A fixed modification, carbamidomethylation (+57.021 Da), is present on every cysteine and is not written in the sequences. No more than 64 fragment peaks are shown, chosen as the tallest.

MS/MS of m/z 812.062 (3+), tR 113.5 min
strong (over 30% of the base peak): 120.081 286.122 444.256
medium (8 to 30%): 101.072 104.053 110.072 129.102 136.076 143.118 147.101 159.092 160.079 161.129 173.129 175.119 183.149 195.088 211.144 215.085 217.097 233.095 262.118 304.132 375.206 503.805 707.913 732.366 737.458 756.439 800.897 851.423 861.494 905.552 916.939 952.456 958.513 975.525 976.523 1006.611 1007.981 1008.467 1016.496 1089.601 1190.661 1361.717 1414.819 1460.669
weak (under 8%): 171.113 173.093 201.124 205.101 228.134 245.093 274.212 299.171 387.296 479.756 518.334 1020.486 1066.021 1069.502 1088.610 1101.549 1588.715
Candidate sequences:
1. MTAVQAMTHPFFDELRDPATR (99%)
Chemical formula: C106H164N30O32S2
Calculated monoisotopic mass: 2433.1569 Da
Matched intensity: 51%
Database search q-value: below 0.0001
Measured neutral mass: 2433.164 Da
Explained peaks: 444.26 is y4+ | 120.08 is F immonium | 286.12 is b3-H2O+ | 304.13 is b3+ | 952.46 is y16++ | 215.09 is b2-H2O+ | 732.37 is y12++ | 110.07 is H immonium | 175.12 is y1+ | 1016.50 is y17++ | 233.10 is b2+ | 916.94 is y15++ | 851.42 is y14++ | 800.90 is y13++ | 101.07 is Q immonium | 104.05 is M immonium | 1007.98 is y17-NH3++ | 143.12 is internal AV-CO | 299.17 is internal AVQ | 205.10 is a2+ | 228.13 is internal VQ | 1066.02 is y18++ | 173.09 is internal TA | 1101.55 is y19++ | 171.11 is internal AV

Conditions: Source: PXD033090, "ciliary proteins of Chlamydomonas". The sample derives from Chlamydomonas reinhardtii. Sample conditions: strain: 21gr (CC-1690, mt+); genotype: wild type; material: cilia. Protease used: trypsin. The fragmentation method was HCD, and the measurements were made on Q Exactive HF.